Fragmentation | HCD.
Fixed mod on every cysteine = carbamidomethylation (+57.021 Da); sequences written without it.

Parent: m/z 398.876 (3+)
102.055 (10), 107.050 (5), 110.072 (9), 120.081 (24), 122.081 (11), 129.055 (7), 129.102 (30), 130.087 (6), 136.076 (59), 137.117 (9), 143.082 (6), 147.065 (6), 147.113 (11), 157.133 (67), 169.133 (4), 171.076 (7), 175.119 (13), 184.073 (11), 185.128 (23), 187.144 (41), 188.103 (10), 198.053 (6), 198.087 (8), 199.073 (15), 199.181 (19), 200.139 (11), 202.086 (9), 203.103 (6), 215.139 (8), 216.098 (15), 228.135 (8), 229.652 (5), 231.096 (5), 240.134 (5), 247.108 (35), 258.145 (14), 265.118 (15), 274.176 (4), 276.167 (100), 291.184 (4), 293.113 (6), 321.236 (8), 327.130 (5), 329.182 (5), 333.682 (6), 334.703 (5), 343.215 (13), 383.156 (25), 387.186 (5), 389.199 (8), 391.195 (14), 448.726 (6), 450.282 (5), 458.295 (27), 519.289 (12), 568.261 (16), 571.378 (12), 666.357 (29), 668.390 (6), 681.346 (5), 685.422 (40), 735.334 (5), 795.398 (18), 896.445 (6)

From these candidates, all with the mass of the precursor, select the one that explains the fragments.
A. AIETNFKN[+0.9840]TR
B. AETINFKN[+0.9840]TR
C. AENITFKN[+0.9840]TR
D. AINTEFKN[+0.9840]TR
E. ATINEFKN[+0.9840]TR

It is D, AINTEFKN[+0.9840]TR.

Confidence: 99%
Peak assignments:
276.167 y2
157.133 a2
666.357 y5
120.081 imm(F)
185.128 b2
795.398 y6
391.195 y3
175.119 y1
519.289 y4
102.055 imm(E)
389.199 y6-H2O++
896.445 y7
333.682 y5++
448.726 y7++
329.182 INT internal